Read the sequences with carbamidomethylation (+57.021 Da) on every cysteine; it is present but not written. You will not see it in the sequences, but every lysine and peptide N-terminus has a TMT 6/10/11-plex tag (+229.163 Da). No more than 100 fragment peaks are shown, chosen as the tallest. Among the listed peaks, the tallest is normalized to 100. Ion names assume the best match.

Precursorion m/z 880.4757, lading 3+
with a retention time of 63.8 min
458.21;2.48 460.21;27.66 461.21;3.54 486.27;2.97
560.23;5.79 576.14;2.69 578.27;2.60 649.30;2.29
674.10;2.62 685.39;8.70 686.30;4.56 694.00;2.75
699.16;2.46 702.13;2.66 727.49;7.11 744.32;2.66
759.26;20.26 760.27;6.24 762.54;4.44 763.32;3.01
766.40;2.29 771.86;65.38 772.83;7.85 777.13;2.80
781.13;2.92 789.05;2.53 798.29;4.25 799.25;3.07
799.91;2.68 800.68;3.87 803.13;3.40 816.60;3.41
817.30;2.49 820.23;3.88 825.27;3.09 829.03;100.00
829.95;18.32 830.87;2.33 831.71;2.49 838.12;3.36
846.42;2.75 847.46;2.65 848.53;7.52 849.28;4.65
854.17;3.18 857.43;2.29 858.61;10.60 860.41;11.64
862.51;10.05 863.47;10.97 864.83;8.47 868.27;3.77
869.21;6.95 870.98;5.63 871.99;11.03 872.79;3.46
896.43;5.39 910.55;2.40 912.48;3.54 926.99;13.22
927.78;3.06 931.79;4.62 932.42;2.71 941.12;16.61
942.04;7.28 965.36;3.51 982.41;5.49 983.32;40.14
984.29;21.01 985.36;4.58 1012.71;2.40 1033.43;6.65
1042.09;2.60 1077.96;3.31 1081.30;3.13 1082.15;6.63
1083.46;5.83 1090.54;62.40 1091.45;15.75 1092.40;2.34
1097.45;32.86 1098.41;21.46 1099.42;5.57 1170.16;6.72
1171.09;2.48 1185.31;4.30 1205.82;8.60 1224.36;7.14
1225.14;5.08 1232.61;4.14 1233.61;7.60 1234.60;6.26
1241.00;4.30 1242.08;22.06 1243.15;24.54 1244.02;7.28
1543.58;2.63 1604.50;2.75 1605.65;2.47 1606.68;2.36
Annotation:
| m/z | ion |
|---|---|
| 460.21 | y4 |
| 759.26 | y7 |
| 896.43 | y8 |
| 983.32 | y9 |
| 1098.41 | y10 |
| 1042.09 | y17^2 |
| 1170.16 | y21^2 |
| 486.27 | b4 |
| 685.39 | b6 |
| 798.29 | b7 |
| 982.41 | b9 |
| 1097.45 | b10 |
| 829.03 | b13^2 |
| 941.12 | b15^2 |
| 1090.54 | b18^2 |
| 863.47 | b14-H2O^2 |
| 771.86 | y12^2 or b12^2 |
| 461.21 | y4 iso1 |
| 686.30 | b6 iso1 |
| 760.27 | y7 iso1 |
| 984.29 | y9 iso1 |
| 1099.42 | y10 iso1 |
Top hit: AGGAAQLALDKSDSHPSDALTR
How sure: 99%
Monoisotopic mass: 2638.4080 Da; Explained intensity: 53%; Protein's organism: Homo sapiens; Specificity: one end was not made by the enzyme; Stretches of unproven order: G2-A4, A8-L9, K11-S12, P16-D18, A19-R22

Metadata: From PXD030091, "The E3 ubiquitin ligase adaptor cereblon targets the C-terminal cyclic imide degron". Species in the dataset: Homo sapiens and Bos taurus. Conditions of this sample: strain: MM.1S; material: cells. The sample was digested using trypsin. Recorded with CID fragmentation (instrument: Orbitrap Fusion Lumos). Fragment m/z values are accurate only to about 0.5.